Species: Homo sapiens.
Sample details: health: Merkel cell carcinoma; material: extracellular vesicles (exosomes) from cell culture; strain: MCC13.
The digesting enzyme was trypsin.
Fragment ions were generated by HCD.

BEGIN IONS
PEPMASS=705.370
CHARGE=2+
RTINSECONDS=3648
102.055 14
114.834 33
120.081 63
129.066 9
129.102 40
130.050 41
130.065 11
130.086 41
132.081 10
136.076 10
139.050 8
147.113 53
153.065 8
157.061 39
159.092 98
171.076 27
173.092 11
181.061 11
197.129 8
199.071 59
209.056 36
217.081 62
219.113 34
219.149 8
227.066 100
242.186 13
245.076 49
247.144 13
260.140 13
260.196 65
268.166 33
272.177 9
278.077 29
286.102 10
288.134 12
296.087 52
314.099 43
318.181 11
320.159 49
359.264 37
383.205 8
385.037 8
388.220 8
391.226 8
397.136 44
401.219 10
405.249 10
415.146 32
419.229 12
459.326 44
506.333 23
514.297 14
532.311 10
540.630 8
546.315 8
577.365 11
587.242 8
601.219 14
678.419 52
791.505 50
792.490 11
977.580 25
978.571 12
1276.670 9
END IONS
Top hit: (ac)-DSSTWLTAFVLK [confident, 99%]
Formula: C66H100N14O20
Explained intensity: 64%
Bond coverage: 9 of 11
From protein: Complement C4-A (C4A, P0C0L4)
Protein positions: 1073-1084
Peak identities:
ion	m/z
y1	147.113
y2	260.196
y3	359.264
y4	506.333
y5	577.365
y6	678.419
y7	791.505
y8	977.580
b2	245.076
y1-18	129.102
y1-17	130.086
y2-18	242.186
b2-18	227.066
b3-18	314.099
b4-18	415.146
b5-18	601.219
a1	130.050
a2	217.081
internal TA	173.092
internal AF	219.113
internal FV-28	219.149
internal FV	247.144
internal TW-28	260.140
internal TW	288.134
internal AFV	318.181
internal TAF	320.159
internal TWL-18	383.205
internal TWL	401.219
internal TAFV	419.229
F immonium	120.081
W immonium	159.092